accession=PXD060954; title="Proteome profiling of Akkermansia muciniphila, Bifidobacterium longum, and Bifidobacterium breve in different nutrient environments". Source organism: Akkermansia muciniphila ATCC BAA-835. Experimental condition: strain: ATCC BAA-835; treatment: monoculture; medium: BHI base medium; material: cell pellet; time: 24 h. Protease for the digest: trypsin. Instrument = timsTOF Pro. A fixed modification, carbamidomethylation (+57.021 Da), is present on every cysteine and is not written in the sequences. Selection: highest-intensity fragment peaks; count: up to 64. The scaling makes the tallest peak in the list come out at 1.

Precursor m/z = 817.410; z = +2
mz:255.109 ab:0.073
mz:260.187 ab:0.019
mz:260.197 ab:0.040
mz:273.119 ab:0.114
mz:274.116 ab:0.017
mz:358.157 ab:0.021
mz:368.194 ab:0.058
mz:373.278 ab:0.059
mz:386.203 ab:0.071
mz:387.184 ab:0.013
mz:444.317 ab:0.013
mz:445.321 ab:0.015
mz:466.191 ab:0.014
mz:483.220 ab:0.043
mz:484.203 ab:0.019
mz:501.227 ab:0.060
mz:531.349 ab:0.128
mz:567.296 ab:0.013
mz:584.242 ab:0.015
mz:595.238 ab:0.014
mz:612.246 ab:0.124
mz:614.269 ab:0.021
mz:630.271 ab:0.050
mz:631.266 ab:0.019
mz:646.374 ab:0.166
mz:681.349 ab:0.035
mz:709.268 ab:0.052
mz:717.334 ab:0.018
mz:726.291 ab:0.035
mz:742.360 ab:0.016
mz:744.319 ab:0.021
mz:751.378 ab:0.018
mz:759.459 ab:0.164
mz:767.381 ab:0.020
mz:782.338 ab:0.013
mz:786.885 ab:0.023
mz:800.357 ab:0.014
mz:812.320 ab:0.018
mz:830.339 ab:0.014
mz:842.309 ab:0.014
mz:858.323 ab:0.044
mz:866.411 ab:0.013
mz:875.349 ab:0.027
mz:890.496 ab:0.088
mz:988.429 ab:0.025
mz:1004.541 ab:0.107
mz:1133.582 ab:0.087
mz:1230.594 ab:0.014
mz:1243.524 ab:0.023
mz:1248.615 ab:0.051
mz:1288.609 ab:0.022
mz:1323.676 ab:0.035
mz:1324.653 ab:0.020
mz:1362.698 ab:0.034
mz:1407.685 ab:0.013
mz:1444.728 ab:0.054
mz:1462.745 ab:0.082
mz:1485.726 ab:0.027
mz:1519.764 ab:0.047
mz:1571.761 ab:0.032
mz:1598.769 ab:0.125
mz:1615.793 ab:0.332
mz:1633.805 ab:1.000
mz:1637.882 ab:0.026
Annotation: 255.109 -> b3-H2O | 260.197 -> y2 | 273.119 -> b3 | 358.157 -> int LDE | 368.194 -> b4-H2O | 373.278 -> y3 | 386.203 -> b4 | 387.184 -> int GTLD | 444.317 -> y4 | 483.220 -> b5-H2O | 484.203 -> b5-NH3 | 501.227 -> b5 | 531.349 -> y5 | 567.296 -> y10²⁺ | 630.271 -> b6 | 646.374 -> y6 | 681.349 -> y12²⁺ | 744.319 -> b7 | 751.378 -> y14-H2O²⁺ | 759.459 -> y7 | 858.323 -> b8-NH3 | 875.349 -> b8 | 890.496 -> y8 | 988.429 -> b9 | 1004.541 -> y9 | 1133.582 -> y10 | 1230.594 -> y11-H2O | 1243.524 -> b12-H2O | 1248.615 -> y11 | 1444.728 -> y13-H2O | 1462.745 -> y13 | 1519.764 -> y14 | 1633.805 -> parent
Sequence: NGTLDENMLDSAILK
Probability: 0.99
Other contenders: none
Chemical formula: C68H116N18O26S
Theoretical neutral mass: 1632.8029 Da
Intensity explained: 71%
Bonds covered: 13 of 14
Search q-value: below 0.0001
Source protein: Glutamine amidotransferase class-II (Amuc_0458, B2UNI4)
Precursor neutral mass: 1632.805 Da
Stretches of unproven order: L14-K15